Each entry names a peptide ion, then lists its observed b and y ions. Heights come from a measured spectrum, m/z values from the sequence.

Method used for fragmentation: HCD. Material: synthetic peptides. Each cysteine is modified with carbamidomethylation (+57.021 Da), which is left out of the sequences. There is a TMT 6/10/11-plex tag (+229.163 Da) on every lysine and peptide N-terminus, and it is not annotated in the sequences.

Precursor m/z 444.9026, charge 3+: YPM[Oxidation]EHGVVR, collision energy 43
175.119: 35 y1; 274.187: 7 y2; 284.172: 21 y5++; 373.256: 8 y3; 393.234: 100 b1; 430.277: 67 y4; 452.215: 2 b5++; 480.726: 1 b6++
490.286: 8 b2; 567.336: 14 y5; 637.322: 2 b3; 696.379: 4 y6; 766.364: 1 b4

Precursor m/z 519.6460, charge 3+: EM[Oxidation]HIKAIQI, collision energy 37
132.102: 18 y1; 260.160: 29 y2; 322.157: 100 b3++; 359.213: 45 b1; 378.699: 29 b4++; 506.248: 42 b2; 526.345: 8 y7++; 557.328: 53 b5++
592.847: 82 b6++; 643.307: 95 b3; 649.389: 42 b7++; 713.418: 5 b8++; 756.391: 5 b4; 801.540: 45 y5; 914.624: 8 y6

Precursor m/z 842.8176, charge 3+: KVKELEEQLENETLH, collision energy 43
156.077: 100 y1; 269.161: 11 y2; 370.208: 2 y3; 522.381: 3 b3++; 586.902: 12 b4++; 587.428: 14 b1; 643.444: 6 b5++; 686.497: 3 b2
707.965: 17 b6++; 772.487: 23 b7++; 836.516: 28 b8++; 893.058: 7 b9++; 957.579: 6 b10++; 1014.601: 4 b11++; 1079.122: 2 b12++; 1172.797: 2 b4
1285.881: 1 b5

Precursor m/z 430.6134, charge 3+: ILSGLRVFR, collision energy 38
175.119: 84 y1; 211.132: 1 y3++; 289.182: 5 y4++; 322.187: 39 y2; 343.254: 100 b1; 345.724: 5 y5++; 374.235: 8 y6++; 417.751: 15 y7++
421.256: 67 y3; 435.292: 70 b6++; 456.338: 57 b2; 474.293: 53 y8++; 484.826: 13 b7++; 543.370: 25 b3; 558.361: 20 b8++; 600.392: 70 b4
713.476: 9 b5; 747.462: 2 y6; 834.494: 5 y7; 947.578: 4 y8

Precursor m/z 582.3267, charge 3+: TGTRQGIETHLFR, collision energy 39
175.119: 100 y1; 286.669: 10 y4++; 322.187: 14 y2; 323.198: 26 b4++; 331.218: 8 b1; 337.193: 4 y5++; 387.227: 4 b5++; 388.239: 8 b2
415.738: 4 b6++; 435.271: 18 y3; 472.280: 5 b7++; 486.767: 2 y8++; 489.287: 13 b3; 536.801: 28 b8++; 572.330: 17 y4; 587.325: 45 b9++
645.388: 5 b4; 655.854: 55 b10++; 673.378: 25 y5; 707.881: 6 y12++; 712.396: 13 b11++; 785.931: 12 b12++; 802.421: 22 y6; 915.505: 8 y7
972.526: 10 y8; 1072.595: 3 b8; 1100.585: 5 y9; 1173.642: 4 b9

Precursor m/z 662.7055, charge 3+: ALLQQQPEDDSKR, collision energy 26
175.119: 16 y1; 301.207: 15 b1; 310.208: 100 y3++; 367.722: 92 y4++; 414.291: 20 b2; 425.235: 33 y5++; 527.375: 30 b3; 538.283: 40 y7++
602.312: 10 y8++; 655.434: 32 b4; 666.341: 8 y9++; 730.371: 15 y10++; 734.436: 4 y4; 783.493: 19 b5; 786.913: 16 y11++; 843.455: 24 y12++
849.463: 5 y5; 906.499: 33 b12++; 911.551: 27 b6; 1075.558: 39 y7; 1137.646: 8 b8; 1252.673: 25 b9; 1367.700: 27 b10

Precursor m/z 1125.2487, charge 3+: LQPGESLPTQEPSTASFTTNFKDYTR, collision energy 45
175.119: 17 y1; 276.167: 4 y2; 343.254: 64 b1; 439.230: 32 y3; 471.313: 100 b2; 554.257: 5 y4; 568.366: 2 b3; 625.387: 12 b4
754.430: 39 b5; 841.462: 54 b6; 911.515: 2 y5; 954.546: 24 b7; 1058.583: 4 y6; 1152.646: 3 b9; 1172.626: 3 y7; 1273.674: 4 y8
1374.721: 4 y9; 1409.747: 1 b11; 1521.790: 2 y10; 1608.822: 2 y11